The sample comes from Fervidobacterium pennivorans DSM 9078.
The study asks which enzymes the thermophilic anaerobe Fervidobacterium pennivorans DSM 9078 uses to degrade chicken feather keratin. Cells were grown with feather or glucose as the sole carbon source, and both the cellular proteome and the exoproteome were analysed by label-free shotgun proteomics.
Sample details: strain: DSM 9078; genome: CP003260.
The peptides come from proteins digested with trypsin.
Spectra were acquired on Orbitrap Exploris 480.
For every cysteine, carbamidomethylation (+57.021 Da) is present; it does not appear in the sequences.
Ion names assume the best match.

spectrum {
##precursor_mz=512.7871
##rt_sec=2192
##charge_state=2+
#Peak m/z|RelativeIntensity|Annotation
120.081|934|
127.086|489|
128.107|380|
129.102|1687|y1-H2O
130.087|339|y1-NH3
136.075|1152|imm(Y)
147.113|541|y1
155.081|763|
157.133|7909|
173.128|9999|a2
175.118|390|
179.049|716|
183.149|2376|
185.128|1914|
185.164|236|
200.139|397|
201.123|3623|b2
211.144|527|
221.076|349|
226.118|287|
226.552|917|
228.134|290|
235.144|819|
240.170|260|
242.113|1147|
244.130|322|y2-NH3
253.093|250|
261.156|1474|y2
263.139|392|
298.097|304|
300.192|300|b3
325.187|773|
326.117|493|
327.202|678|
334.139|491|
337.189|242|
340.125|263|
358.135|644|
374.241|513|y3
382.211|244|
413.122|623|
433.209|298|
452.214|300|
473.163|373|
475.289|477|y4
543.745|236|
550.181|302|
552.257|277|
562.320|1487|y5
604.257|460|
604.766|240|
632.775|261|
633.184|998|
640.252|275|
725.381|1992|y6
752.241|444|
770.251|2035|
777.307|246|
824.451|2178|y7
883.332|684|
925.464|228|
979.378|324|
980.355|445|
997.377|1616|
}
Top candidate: SIVYSTLNK (99%)
Modified residues: none | Formula: C46H77N11O15 | Theoretical neutral mass: 1023.5601 Da | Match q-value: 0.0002 | Protein: Vitamin B12-dependent ribonucleotide reductase (Ferpe_0850, H9UBS3) | Neutral mass: 1023.560 Da | Order not shown by the fragments: S1-I2